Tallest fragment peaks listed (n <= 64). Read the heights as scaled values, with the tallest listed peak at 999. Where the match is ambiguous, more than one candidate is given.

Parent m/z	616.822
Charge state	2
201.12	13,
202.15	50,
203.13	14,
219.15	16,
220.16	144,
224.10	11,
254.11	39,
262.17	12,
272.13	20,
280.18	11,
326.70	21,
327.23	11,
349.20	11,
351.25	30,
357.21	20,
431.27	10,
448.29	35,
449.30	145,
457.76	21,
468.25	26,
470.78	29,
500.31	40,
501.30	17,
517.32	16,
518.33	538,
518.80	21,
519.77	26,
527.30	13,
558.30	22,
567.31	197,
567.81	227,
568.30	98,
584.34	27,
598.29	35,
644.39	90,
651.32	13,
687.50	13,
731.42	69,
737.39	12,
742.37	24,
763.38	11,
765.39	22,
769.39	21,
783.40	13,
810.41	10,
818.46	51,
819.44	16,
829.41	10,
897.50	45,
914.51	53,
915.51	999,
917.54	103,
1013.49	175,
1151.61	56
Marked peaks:
b2-H2O: 202.15
b2-NH3: 203.13
b2: 220.16
int. PSS-H2O: 254.11
y2-H2O: 262.17
int. PSS: 272.13
y2: 280.18
y3-H3PO4: 349.20
int. PSSPV: 468.25
y6-H3PO4: 644.39
y7-H3PO4: 731.42
y6: 742.37
y8-H3PO4: 818.46
y7: 829.41
y9-H3PO4: 915.51
y9: 1013.49
Top candidate: SK(+4)PSSPVVS(ph)EK(+4)
Confidence in the match: 98%
Modified residues: a SILAC label on K2, phosphorylation on S9 and a SILAC label on K11
Matched intensity: 46%
Cleavages seen: 4 of 10
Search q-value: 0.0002
Source protein: SAM and SH3 domain-containing protein 3 (SASH3, O75995)
Position in protein: 34-44
Order not fixed by the main ion series: S1-K2, P3-S4, P6-S9, E10-K11

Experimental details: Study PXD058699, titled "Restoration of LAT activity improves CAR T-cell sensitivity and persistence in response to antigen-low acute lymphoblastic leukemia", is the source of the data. organism=Homo sapiens. Enzymatic digestion was performed using trypsin. Data were collected on Q Exactive HF-X. The peak lists were processed by MaxQuant, which moves fragments of known charge to their 1+ m/z.